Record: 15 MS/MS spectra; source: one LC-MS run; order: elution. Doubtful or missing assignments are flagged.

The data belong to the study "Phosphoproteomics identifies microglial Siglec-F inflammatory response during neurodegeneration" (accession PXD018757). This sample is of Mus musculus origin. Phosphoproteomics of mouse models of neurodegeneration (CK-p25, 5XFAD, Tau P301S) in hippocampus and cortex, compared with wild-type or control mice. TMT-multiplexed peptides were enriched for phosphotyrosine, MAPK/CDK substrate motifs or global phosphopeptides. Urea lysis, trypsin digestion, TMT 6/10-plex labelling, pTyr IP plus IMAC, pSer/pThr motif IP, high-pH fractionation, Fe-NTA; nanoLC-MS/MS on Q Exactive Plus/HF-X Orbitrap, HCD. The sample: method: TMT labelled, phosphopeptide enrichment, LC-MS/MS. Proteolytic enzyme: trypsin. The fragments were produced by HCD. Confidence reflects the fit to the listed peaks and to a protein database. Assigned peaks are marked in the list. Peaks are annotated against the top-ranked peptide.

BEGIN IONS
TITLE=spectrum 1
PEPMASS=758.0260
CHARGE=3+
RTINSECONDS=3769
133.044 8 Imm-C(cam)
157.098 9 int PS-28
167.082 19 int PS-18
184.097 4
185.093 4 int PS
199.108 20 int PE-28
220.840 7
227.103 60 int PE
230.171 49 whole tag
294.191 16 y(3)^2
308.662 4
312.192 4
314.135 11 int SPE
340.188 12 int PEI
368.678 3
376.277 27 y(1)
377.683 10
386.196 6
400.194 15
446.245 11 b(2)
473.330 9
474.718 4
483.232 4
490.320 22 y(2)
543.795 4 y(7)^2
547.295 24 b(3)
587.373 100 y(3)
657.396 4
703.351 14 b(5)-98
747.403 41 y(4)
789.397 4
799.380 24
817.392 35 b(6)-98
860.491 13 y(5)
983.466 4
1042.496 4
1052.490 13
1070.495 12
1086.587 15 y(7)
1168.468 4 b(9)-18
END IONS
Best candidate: (tmt)-SETS(ph)SNPSSPEIC(cam)PNK(tmt)
Posterior probability: 0.55
Other contenders: (tmt)-SETSS(ph)NPSSPEIC(cam)PNK(tmt) [0.35]

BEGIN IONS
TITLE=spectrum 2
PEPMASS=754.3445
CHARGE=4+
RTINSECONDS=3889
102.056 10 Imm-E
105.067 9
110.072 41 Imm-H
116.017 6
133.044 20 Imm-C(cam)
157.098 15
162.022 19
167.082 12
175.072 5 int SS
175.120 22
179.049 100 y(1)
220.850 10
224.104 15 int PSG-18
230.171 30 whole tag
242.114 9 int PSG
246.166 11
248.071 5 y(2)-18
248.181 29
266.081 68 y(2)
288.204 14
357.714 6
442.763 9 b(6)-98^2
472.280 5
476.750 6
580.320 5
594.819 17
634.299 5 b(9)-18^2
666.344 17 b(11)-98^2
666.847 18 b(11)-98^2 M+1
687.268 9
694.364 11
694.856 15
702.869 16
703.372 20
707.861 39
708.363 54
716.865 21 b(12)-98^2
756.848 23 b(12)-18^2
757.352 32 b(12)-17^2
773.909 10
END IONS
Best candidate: (tmt)-SRTLS(ph)QSSESGTLPSGPPGHTM(ox)EVSC(cam)
Posterior probability: 0.30
Other contenders: (tmt)-SRT(ph)LSQSSESGTLPSGPPGHTM(ox)EVSC(cam) [0.10]; (tmt)-S(ph)RTLSQSSESGTLPSGPPGHTM(ox)EVSC(cam) [0.05]

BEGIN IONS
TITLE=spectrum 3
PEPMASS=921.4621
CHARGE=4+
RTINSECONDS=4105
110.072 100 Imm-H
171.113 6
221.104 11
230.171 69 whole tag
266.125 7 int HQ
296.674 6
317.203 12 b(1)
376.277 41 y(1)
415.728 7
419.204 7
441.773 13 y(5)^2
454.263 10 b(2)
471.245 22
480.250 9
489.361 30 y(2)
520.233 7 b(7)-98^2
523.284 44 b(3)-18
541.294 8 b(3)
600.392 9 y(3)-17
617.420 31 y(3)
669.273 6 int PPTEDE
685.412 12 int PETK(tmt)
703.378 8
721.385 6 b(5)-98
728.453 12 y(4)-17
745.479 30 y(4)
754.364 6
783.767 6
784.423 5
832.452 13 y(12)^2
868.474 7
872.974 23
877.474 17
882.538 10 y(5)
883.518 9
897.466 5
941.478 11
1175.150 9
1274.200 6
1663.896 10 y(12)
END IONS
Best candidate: (tmt)-SHSPT(ph)HT(ph)PTPETK(tmt)PPTEDELHQQIK(tmt)
Posterior probability: 0.20
Other contenders: (tmt)-SHSPTHT(ph)PT(ph)PETK(tmt)PPTEDELHQQIK(tmt) [0.20]; (tmt)-SHS(ph)PTHT(ph)PTPETK(tmt)PPTEDELHQQIK(tmt) [0.15]; (tmt)-SHSPT(ph)HTPT(ph)PETK(tmt)PPTEDELHQQIK(tmt) [0.10]

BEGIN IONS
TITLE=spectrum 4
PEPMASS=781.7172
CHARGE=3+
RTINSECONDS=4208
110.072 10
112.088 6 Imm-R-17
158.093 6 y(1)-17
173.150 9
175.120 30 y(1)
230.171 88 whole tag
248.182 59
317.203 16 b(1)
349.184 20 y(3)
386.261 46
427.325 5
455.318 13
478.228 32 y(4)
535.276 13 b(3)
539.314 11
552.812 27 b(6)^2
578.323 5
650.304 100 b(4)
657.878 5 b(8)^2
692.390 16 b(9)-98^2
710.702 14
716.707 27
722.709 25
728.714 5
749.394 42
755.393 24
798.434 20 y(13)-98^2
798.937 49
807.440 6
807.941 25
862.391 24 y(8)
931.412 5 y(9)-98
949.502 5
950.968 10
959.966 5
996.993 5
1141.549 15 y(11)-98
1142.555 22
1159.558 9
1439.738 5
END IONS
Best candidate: (tmt)-SMSDPK(tmt)PLS(ph)PTADESSR
Posterior probability: 0.99
Monoisotopic mass: 2342.1231 Da

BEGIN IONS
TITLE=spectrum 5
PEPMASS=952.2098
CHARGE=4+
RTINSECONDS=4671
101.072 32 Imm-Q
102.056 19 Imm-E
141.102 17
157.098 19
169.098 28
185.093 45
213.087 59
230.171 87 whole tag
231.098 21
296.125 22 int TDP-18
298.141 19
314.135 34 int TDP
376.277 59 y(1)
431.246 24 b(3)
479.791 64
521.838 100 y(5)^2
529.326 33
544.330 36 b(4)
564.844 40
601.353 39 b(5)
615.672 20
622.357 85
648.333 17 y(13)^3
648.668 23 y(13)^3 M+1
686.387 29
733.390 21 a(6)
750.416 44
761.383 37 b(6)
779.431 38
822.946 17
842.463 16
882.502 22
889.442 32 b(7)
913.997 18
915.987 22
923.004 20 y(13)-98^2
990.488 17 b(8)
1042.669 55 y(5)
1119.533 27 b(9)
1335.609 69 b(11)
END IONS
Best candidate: (tmt)-GGSLGC(cam)QTETDPDTQSPPYM(ox)GATS(ph)PPK(tmt)DK(tmt)
Posterior probability: 0.55
Other contenders: (tmt)-GGSLGC(cam)QTETDPDTQSPPYM(ox)GAT(ph)SPPK(tmt)DK(tmt) [0.15]; (tmt)-GGSLGC(cam)QTETDPDTQS(ph)PPYM(ox)GATSPPK(tmt)DK(tmt) [0.15]

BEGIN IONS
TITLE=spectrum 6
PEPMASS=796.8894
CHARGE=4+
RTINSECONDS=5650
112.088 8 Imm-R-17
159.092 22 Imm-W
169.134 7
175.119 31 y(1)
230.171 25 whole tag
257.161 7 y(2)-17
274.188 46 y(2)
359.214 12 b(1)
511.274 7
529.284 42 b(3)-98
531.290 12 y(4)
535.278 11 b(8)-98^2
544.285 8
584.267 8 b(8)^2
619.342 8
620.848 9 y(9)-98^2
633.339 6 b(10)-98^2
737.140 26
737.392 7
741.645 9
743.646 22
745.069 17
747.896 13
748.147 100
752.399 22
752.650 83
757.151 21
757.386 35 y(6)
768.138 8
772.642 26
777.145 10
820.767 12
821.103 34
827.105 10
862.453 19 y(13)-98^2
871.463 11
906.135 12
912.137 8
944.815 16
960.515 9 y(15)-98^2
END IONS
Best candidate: (tmt)-ETS(ph)PTRGEPVPAWEGK(tmt)S(ph)PEQEVR
Posterior probability: 0.65
Other contenders: (tmt)-ET(ph)SPTRGEPVPAWEGK(tmt)S(ph)PEQEVR [0.20]

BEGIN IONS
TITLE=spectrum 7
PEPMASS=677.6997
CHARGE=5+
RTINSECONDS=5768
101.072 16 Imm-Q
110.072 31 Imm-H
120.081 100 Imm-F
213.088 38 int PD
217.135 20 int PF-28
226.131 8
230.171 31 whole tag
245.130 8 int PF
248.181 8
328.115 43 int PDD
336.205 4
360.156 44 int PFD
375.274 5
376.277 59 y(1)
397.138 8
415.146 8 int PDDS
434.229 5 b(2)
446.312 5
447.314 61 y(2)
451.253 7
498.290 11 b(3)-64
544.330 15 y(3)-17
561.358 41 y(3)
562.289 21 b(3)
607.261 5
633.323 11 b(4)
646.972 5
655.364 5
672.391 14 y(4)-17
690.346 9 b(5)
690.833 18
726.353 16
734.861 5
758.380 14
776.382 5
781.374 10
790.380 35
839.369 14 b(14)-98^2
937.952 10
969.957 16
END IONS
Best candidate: (tmt)-M(ox)GQAGS(ph)TISNS(ph)HAQPFDFPDDSQNAK(tmt)
Posterior probability: 0.25
Other contenders: (tmt)-M(ox)GQAGS(ph)TIS(ph)NSHAQPFDFPDDSQNAK(tmt) [0.25]; (tmt)-M(ox)GQAGS(ph)T(ph)ISNSHAQPFDFPDDSQNAK(tmt) [0.15]; (tmt)-M(ox)GQAGST(ph)ISNS(ph)HAQPFDFPDDSQNAK(tmt) [0.10]

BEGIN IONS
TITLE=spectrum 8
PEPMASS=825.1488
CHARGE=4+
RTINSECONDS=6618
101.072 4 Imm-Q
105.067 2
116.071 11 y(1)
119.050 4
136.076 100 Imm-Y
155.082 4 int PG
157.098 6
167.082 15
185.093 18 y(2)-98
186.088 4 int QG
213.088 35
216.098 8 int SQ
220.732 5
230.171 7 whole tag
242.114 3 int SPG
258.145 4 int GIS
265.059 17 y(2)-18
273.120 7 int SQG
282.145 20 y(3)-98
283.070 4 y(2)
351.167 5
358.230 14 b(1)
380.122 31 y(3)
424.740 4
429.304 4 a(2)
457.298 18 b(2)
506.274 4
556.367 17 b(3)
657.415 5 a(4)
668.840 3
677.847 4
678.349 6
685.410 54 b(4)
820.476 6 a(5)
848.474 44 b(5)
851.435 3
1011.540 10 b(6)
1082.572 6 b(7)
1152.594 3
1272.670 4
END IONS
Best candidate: (tmt)-QVVEYYASQGISPGAPRPSTPAM(ox)TPSPS(ph)P
Posterior probability: 0.85
Monoisotopic mass: 3296.5628 Da

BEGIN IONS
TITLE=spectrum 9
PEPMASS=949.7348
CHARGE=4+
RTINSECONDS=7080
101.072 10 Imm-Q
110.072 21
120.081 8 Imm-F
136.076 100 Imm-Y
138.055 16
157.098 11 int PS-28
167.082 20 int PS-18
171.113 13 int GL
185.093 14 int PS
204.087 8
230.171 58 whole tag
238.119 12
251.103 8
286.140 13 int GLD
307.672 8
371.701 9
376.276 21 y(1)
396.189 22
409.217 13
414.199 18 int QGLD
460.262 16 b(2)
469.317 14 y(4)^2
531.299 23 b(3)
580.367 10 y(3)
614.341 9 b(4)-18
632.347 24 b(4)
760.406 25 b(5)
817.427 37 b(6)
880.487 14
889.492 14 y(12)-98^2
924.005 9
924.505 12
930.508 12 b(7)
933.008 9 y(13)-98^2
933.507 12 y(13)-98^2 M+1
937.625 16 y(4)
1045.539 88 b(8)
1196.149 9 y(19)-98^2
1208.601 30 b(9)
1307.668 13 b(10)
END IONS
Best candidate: (tmt)-TEATQGLDYVPSAGTISPTS(ph)SLEEDK(tmt)GFK(tmt)
Posterior probability: 0.30
Other contenders: (tmt)-TEATQGLDYVPSAGTISPTSS(ph)LEEDK(tmt)GFK(tmt) [0.30]; (tmt)-TEATQGLDYVPSAGTISPT(ph)SSLEEDK(tmt)GFK(tmt) [0.25]; (tmt)-TEATQGLDYVPSAGTIS(ph)PTSSLEEDK(tmt)GFK(tmt) [0.10]

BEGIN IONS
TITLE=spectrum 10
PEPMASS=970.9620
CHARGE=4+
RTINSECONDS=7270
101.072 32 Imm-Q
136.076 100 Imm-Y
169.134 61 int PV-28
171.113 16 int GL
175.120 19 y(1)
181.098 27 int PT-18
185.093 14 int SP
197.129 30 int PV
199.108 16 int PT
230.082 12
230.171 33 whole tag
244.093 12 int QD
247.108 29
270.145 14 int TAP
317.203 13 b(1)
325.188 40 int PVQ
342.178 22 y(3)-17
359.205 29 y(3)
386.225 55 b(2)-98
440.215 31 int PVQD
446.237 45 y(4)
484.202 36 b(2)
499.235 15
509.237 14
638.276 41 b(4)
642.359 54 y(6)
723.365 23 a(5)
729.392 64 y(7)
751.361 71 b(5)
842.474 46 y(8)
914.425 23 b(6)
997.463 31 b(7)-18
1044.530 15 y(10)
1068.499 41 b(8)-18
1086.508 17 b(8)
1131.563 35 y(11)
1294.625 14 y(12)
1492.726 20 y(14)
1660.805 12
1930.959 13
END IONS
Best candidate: (tmt)-SS(ph)PGLYTAPVQDSLQPTAVS(ph)PTYSSDISPVSPSR
Posterior probability: 0.75
Other contenders: (tmt)-SS(ph)PGLYT(ph)APVQDSLQPTAVSPTYSSDISPVSPSR [0.15]; (tmt)-SS(ph)PGLYTAPVQDS(ph)LQPTAVSPTYSSDISPVSPSR [0.05]

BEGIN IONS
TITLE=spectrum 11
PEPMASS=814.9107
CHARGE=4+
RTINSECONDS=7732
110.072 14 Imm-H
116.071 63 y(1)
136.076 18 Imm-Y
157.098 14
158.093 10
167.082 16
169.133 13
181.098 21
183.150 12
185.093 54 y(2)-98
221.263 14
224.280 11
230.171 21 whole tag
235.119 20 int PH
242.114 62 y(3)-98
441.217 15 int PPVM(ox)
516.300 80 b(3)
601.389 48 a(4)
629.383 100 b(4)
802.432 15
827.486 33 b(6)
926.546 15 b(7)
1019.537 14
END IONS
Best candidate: (tmt)-GTQLPTVSPSPPVM(ox)IPTVPHTEYIEGS(ph)P
Posterior probability: 0.40
Other contenders: (tmt)-GTQLPTVS(ph)PSPPVM(ox)IPTVPHTEYIEGSP [0.40]; (tmt)-GTQLPTVSPS(ph)PPVM(ox)IPTVPHTEYIEGSP [0.05]

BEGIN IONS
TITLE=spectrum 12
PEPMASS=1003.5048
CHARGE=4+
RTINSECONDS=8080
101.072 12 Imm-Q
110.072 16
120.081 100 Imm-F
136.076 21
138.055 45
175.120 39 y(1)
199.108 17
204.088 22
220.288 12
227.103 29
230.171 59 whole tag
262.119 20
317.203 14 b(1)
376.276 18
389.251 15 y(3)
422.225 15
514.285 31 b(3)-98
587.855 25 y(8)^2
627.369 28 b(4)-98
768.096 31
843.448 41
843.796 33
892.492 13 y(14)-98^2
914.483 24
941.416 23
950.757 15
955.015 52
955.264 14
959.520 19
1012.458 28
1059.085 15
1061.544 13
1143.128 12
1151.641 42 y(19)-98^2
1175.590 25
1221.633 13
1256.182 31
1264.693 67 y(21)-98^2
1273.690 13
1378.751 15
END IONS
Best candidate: (tmt)-SQS(ph)LTNAFNLPEPAPPRPSLS(ph)QDEVK(tmt)AETIR
Posterior probability: 0.45
Other contenders: (tmt)-SQS(ph)LTNAFNLPEPAPPRPS(ph)LSQDEVK(tmt)AETIR [0.35]

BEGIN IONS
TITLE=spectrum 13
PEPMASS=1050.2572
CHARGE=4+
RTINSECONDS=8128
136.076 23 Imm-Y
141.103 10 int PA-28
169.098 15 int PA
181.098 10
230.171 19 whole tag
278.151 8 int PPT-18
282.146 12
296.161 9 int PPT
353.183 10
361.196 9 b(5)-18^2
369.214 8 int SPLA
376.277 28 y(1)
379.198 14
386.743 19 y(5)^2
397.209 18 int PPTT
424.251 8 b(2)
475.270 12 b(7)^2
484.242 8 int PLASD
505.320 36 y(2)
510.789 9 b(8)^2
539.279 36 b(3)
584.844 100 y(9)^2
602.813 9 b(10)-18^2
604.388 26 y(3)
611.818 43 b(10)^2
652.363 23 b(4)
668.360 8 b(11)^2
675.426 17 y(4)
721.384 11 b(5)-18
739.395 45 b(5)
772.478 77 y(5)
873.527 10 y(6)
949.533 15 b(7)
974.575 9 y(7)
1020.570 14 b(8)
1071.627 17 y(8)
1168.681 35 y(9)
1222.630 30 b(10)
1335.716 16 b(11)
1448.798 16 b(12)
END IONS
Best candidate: (tmt)-GHDLSPLASDILTNTS(ph)GSM(ox)DEGDDYLPPTTPAVEK(tmt)
Posterior probability: 0.30
Other contenders: (tmt)-GHDLSPLASDILTNTSGS(ph)M(ox)DEGDDYLPPTTPAVEK(tmt) [0.30]; (tmt)-GHDLSPLASDILTNT(ph)SGSM(ox)DEGDDYLPPTTPAVEK(tmt) [0.20]; (tmt)-GHDLSPLASDILT(ph)NTSGSM(ox)DEGDDYLPPTTPAVEK(tmt) [0.15]

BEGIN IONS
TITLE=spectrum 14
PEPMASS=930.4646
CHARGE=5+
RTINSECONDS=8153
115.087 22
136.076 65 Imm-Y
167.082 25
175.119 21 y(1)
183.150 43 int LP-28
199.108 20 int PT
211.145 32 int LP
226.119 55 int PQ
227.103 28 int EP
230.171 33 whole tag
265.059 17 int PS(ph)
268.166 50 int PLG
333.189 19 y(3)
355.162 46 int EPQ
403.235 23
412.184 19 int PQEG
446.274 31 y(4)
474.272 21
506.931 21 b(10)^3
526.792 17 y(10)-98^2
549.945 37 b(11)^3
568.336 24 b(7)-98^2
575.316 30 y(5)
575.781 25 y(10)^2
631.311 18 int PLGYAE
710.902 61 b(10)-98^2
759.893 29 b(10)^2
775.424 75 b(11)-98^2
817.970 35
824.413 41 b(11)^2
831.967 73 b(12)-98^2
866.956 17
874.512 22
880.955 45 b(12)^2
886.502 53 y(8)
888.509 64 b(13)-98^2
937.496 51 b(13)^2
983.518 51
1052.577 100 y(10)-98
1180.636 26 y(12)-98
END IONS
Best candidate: (tmt)-GVHK(tmt)EGS(ph)LGDELLPLGYAEPEPQEGASAGAPS(ph)PTLELASR
Posterior probability: 0.90
Monoisotopic mass: 4647.2552 Da

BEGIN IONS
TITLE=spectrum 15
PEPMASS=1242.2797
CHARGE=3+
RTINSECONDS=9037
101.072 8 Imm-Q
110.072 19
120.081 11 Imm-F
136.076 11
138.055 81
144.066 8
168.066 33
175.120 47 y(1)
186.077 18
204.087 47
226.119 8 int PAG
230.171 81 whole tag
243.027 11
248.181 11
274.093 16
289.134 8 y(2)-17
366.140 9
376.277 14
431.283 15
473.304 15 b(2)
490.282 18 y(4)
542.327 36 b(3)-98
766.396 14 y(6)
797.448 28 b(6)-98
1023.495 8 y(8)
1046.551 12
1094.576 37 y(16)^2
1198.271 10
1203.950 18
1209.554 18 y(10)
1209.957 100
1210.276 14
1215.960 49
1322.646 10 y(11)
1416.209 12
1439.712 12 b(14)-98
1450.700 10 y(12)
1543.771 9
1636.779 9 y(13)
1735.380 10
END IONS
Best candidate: (tmt)-SRS(ph)PGTPAGEGSGSPPK(tmt)WQIGEQEFEALMR
Posterior probability: 0.65
Other contenders: (tmt)-SRSPGT(ph)PAGEGSGSPPK(tmt)WQIGEQEFEALMR [0.15]; (tmt)-SRSPGTPAGEGSGS(ph)PPK(tmt)WQIGEQEFEALMR [0.05]